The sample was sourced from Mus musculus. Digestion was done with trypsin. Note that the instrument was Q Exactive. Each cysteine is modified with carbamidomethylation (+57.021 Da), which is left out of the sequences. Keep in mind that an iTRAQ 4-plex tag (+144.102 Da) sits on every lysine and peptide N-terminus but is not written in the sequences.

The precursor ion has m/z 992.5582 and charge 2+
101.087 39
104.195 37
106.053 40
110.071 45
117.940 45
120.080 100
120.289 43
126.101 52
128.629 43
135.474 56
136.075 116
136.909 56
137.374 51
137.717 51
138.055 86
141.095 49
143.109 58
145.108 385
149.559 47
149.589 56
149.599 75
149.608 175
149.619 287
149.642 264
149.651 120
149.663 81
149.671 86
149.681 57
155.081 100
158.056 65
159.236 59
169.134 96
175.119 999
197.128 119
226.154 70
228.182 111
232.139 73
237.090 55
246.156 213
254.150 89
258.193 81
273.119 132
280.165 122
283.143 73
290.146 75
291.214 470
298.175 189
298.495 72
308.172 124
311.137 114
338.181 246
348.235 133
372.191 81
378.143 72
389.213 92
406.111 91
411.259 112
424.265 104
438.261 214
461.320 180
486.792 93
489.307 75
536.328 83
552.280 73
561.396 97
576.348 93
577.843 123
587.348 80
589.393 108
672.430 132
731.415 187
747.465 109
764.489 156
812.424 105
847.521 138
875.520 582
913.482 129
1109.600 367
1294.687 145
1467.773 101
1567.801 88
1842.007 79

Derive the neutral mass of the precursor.
(m/z − 1.00728) × 2 = 1983.102 Da.

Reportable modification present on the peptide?
Nope.

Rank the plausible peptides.
KTATGQPVTLFYVDR
Match confidence: secure, 99%

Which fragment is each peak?
Imm-F = 120.080 | Imm-Y = 136.075 | cleaved tag = 145.108 | y1 = 175.119 | y2-NH3 = 273.119 | internal PVT-H2O = 280.165 | internal GQP = 283.143 | y2 = 290.146 | internal PVT = 298.175 | y3-NH3 = 372.191 | y3 = 389.213 | internal PVTL = 411.259 | b7++ = 486.792 | b8++ = 536.328 | y4 = 552.280 | a3 = 561.396 | b9-H2O++ = 577.843 | b3 = 589.393 | b4-H2O = 672.430 | b5 = 747.465 | y6 = 812.424 | a6 = 847.521 | b6 = 875.520 | y7 = 913.482 | y9 = 1109.600 | y11 = 1294.687 | y14 = 1567.801

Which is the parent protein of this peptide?
Hyaluronidase PH-20 (Spam1, P48794), residues 81 to 95.

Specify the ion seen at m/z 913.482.
It is y7 at m/z 913.482: the last 7 residues (TLFYVDR), charge 1+.